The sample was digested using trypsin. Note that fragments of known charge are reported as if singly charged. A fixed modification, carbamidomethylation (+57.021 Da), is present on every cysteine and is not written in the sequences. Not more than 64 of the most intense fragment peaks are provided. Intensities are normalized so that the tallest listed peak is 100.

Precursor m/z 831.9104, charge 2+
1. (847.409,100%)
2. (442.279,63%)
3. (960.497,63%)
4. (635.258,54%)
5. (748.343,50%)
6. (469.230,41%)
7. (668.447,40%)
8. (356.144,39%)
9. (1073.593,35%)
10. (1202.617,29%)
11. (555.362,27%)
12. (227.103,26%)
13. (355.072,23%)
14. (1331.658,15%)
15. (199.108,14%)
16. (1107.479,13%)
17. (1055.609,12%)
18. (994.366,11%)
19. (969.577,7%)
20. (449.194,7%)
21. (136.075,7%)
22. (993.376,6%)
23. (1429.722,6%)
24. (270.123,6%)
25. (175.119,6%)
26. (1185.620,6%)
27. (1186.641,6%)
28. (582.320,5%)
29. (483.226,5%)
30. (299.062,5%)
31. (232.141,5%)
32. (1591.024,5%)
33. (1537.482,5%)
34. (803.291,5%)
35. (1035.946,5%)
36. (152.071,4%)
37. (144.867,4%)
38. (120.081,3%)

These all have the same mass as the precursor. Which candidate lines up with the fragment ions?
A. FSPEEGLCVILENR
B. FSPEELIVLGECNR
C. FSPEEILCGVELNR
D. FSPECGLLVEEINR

Answer B: FSPEELIVLGECNR. The counts of b and y ions that match are 4 for A, 9 for B, 6 for C and 3 for D.

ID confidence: 0.99
Peak assignments: 175.119 is y1; 449.194 is y3; 635.258 is y5; 748.343 is y6; 847.409 is y7; 960.497 is y8; 1073.593 is y9; 1202.617 is y10; 1331.658 is y11; 199.108 is internal PE-CO; 227.103 is internal PE; 356.144 is internal PEE; 469.230 is internal PEEL; 120.081 is imm F